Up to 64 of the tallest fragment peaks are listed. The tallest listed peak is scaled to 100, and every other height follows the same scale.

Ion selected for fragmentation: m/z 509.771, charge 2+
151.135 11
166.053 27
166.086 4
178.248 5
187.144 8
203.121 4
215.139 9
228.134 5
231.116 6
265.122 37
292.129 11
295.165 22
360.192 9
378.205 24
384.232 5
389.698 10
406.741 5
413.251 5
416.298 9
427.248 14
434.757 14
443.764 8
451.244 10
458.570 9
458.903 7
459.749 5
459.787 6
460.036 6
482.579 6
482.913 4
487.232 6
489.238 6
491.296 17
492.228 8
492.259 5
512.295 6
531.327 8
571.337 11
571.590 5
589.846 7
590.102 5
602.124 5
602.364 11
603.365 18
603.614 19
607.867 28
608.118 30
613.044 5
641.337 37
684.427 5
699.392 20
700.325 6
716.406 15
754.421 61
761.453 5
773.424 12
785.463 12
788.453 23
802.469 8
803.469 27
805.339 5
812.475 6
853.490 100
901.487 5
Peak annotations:
166.053: y1
265.122: y2
378.205: y3
427.248: b8++
489.238: y4-H2O
512.295: b5
641.337: b6
754.421: b7
853.490: b8
Possible identities:
* GRNALEIVM(ox) - 0.99
Modifications: oxidation on M9; Elemental formula: C42H75N13O14S; Calculated monoisotopic mass: 1017.5277 Da; Intensity explained: 37%; Bonds covered: 4 of 8; Taxon: Homo sapiens; Precursor neutral mass: 1017.527 Da; Order not shown by the fragments: G1-L5

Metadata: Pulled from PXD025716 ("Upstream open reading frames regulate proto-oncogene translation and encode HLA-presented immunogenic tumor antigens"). Derived from Homo sapiens. No protease digestion was performed before the peptides were measured. Fragmentation type: CID.